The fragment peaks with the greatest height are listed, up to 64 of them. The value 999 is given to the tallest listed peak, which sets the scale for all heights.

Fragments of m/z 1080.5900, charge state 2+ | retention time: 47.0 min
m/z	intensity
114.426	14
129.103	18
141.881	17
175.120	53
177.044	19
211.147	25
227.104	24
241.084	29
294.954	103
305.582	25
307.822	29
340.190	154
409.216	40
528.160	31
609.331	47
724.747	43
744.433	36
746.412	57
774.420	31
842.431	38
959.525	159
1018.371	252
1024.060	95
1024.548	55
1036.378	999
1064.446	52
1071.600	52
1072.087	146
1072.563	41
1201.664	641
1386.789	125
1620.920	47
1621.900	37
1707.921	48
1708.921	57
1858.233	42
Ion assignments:
y1 175.12
b2 211.15
internal PE 227.10
b3 340.19
b6-H2O 609.33
y7 744.43
a7 746.41
b7 774.42
b9 959.53
y20(2+) 1024.06
p-H2O(2+) 1071.60
p-NH3(2+) 1072.09
y12 1201.66
y14 1386.79
y17 1707.92
y17 isotope 1708.92
First choice: LPELSSFGKPSSSVQGTGLIR, probability 0.90
Modifications: none
Theoretical neutral mass: 2159.1586 Da
Precursor mass error: +3.2 ppm
Source protein: Rho GTPase-activating protein 12 (ARHGAP12, Q8IWW6)
Species: Homo sapiens
Neutral mass: 2159.165 Da

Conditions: Sample source (organism): Homo sapiens. The digesting enzyme was trypsin. The data were collected using HCD fragmentation.